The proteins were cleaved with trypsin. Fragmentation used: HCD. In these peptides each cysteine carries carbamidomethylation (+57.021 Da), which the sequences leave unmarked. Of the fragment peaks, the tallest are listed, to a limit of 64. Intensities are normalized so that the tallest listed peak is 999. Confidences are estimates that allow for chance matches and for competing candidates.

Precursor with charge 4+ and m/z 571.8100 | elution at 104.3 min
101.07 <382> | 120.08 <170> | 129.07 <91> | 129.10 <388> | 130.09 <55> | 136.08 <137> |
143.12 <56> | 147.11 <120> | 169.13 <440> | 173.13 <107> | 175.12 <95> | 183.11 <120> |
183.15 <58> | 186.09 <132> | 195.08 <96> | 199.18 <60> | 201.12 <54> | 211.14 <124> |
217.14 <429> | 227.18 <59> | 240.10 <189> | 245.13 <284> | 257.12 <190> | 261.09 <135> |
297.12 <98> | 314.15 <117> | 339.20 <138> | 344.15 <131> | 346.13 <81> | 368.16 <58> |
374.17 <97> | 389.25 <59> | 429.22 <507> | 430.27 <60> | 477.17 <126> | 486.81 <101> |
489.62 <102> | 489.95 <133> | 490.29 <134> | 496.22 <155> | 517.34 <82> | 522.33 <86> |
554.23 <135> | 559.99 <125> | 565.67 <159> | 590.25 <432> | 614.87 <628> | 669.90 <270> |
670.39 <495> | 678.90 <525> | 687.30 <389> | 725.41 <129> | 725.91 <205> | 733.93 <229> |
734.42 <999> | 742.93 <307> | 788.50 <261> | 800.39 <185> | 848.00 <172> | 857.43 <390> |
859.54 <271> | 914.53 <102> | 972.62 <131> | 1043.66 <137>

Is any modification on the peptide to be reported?
None to report.

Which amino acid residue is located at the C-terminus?
Lysine, symbol K.

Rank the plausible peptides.
IMETDPLQQGQALASALKNKK (probable)

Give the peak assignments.
y1+ at 147.11, y3+ at 389.25, y4+ at 517.34, y7+ at 788.50, y8+ at 859.54, y8++ at 430.27, y9+ at 972.62, y9++ at 486.81, y10+ at 1043.66, y10++ at 522.33, y12++ at 614.87, y13++ at 678.90, y14++ at 742.93, y16++ at 848.00, y16+++ at 565.67, b2+ at 245.13, b3+ at 374.17, b5+ at 590.25, b6+ at 687.30, b7+ at 800.39, y1-H2O+ at 129.10, y1-NH3+ at 130.09, y13-H2O++ at 669.90, y13-NH3++ at 670.39, y14-H2O++ at 733.93, y14-NH3++ at 734.42, a2+ at 217.14, internal-PL-CO at 183.15, internal-QG at 186.09, internal-PL at 211.14, internal-QQ at 257.12, internal-ME at 261.09, internal-QQG at 314.15, internal-PLQ at 339.20, internal-ETD at 346.13, internal-METD at 477.17, Imm-Q at 101.07

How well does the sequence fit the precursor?
Error in ppm: -6.5 (calculated m/z 571.8137).

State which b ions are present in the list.
b2, b3, b5, b6 and b7.

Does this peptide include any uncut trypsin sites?
Yes: after K18 and K20 (2 in all).

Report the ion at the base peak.
The identity of the m/z 734.42 peak is y14-NH3++: the last 14 residues (QQGQALASALKNKK), charge 2+ after loss of ammonia.